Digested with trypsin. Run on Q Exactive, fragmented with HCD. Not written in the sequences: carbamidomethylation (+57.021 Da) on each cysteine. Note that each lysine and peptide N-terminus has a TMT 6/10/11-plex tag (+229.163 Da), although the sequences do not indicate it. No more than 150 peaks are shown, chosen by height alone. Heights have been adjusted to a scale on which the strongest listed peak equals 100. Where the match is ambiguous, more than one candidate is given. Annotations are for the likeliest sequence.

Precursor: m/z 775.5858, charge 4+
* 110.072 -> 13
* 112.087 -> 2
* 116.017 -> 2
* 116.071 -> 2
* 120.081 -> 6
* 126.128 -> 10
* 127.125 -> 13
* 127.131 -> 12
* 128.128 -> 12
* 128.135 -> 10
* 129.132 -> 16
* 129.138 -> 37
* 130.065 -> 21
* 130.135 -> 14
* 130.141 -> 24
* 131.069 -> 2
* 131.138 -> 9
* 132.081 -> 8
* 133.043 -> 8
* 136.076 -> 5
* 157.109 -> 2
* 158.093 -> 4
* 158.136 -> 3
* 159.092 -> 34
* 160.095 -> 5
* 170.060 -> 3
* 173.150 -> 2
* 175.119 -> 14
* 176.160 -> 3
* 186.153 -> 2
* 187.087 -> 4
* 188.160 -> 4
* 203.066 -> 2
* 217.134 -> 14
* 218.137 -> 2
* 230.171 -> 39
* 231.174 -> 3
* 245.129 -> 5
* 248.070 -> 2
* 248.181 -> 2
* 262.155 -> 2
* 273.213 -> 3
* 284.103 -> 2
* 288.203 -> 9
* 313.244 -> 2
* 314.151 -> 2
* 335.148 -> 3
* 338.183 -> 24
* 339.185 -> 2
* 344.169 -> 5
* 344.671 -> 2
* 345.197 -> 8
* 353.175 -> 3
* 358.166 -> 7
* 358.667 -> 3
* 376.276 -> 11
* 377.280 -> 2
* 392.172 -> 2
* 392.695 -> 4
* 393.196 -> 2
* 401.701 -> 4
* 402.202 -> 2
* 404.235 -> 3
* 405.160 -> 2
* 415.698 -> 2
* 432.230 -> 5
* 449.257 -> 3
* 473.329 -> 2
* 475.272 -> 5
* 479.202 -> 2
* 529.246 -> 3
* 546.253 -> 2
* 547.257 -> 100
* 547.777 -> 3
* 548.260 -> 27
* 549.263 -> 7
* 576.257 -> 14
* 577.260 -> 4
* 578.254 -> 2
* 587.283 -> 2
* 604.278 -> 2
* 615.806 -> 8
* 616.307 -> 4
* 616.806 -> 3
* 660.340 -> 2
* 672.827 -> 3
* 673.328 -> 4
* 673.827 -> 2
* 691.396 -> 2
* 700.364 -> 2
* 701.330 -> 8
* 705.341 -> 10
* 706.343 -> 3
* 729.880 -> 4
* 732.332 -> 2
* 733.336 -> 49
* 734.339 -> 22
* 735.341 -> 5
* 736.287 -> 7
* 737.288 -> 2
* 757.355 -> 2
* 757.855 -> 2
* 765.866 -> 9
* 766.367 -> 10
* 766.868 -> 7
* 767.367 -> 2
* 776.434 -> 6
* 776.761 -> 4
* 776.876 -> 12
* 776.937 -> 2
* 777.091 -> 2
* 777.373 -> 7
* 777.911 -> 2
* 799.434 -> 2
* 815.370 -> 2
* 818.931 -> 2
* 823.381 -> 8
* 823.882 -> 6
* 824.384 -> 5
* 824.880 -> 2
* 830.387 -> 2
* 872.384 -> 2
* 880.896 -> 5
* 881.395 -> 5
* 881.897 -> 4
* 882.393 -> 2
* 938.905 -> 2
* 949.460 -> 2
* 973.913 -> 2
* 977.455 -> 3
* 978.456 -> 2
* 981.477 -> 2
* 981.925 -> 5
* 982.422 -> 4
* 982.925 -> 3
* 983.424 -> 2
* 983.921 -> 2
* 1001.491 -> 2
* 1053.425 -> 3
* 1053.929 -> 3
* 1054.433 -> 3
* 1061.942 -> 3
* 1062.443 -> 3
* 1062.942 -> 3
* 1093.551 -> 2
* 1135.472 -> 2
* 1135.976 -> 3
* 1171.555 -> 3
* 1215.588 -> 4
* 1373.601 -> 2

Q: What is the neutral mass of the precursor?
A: 3098.314 Da, i.e. (m/z − 1.00728) × 4.

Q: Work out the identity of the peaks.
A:
175.119	y1
335.148	y2
392.172	y3
479.202	y4
576.257	y5
736.287	y6
1093.551	y7
615.806	y8^2
672.827	y9^2
765.866	y10^2
823.381	y11^2
880.896	y12^2
981.925	y14^2
1061.942	y15^2
1135.472	y16^2
345.197	b1
432.230	b2
547.257	b3
733.336	b4
830.387	b5
977.455	b6
157.109	y1-H2O
158.093	y1-NH3
757.355	y10-NH3^2
872.384	y12-NH3^2
1053.425	y15-NH3^2
529.246	b3-H2O
404.235	a2
705.341	a4
949.460	a6
203.066	int SD
217.134	int PF-CO
245.129	int PF
248.070	int CS
405.160	int PFC
110.072	H immonium
112.087	R-NH3 immonium
120.081	F immonium
133.043	C(cam) immonium
159.092	W immonium
230.171	cleaved tag
126.128	reporter ion
127.125	reporter ion
127.131	reporter ion
128.128	reporter ion
128.135	reporter ion
129.132	reporter ion
129.138	reporter ion
130.135	reporter ion
130.141	reporter ion
131.138	reporter ion
160.095	W immonium+i
218.137	int PF-CO+i
231.174	cleaved tag+i
548.260	b3+i
549.263	b3+2i
577.260	y5+i
616.307	y8^2+i
616.806	y8^2+2i
673.328	y9^2+i
673.827	y9^2+2i
706.343	a4+i
734.339	b4+i
735.341	b4+2i
737.288	y6+i
757.855	y10-NH3^2+i
766.367	y10^2+i
766.868	y10^2+2i
767.367	y10^2+3i
823.882	y11^2+i
824.384	y11^2+2i
824.880	y11^2+3i
881.395	y12^2+i
881.897	y12^2+2i
882.393	y12^2+3i
978.456	b6+i
982.422	y14^2+i
982.925	y14^2+2i
983.424	y14^2+3i
1053.929	y15-NH3^2+i
1054.433	y15-NH3^2+2i
1062.443	y15^2+i
1062.942	y15^2+2i
1135.976	y16^2+i

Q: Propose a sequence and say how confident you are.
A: DSDWPFCSDDDWNHKCPSGCR
Certainty: 0.99
Could also be: none

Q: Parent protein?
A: Fibrinogen alpha chain (Fga, E9PV24), residues 50 to 70.

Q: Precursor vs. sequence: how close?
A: Calc. m/z 775.5851, error +1.0 ppm.

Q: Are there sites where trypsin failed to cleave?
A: No cut occurred after K15, so the count is 1.

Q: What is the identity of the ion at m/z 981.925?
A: You are looking at y14^2 at m/z 981.925, which corresponds to the last 14 residues (SDDDWNHKCPSGCR), charge 2+.